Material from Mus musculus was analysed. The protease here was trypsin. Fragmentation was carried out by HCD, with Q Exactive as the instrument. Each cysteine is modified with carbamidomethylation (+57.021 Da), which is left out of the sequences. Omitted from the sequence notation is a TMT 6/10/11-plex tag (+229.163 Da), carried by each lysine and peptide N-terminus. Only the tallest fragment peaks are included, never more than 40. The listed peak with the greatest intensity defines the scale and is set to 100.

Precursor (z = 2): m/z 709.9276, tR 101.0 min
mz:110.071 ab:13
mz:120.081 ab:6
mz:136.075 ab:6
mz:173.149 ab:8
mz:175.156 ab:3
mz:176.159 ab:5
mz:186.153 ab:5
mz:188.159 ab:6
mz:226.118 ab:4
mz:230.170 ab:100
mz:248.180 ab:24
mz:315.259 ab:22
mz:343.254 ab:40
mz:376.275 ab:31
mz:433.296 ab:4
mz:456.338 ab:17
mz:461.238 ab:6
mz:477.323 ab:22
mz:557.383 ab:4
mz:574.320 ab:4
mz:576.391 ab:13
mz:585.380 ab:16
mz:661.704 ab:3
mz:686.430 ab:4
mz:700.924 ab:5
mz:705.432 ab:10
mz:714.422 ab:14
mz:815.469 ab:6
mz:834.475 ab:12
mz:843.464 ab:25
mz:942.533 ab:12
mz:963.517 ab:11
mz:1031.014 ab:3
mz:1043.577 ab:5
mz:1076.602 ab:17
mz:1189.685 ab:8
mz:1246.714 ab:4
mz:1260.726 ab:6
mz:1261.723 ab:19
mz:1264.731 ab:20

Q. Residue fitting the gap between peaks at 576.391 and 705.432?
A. Subtraction gives 129.041, which matches the residue mass of glutamate (E) (129.043).

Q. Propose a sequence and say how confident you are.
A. LLEEEVTK
Probability correct: 0.99

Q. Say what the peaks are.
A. 376.275 -> y1; 477.323 -> y2; 576.391 -> y3; 705.432 -> y4; 834.475 -> y5; 963.517 -> y6; 1076.602 -> y7; 343.254 -> b1; 456.338 -> b2; 585.380 -> b3; 714.422 -> b4; 843.464 -> b5; 942.533 -> b6; 1043.577 -> b7; 315.259 -> a1; 557.383 -> a3; 686.430 -> a4; 815.469 -> a5; 700.924 -> parent-H2O^2; 230.170 -> cleaved tag

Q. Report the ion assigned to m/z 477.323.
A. m/z 477.323: y2, the last 2 residues (TK), charge 1+.

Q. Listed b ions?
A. b1, b2, b3, b4, b5, b6 and b7.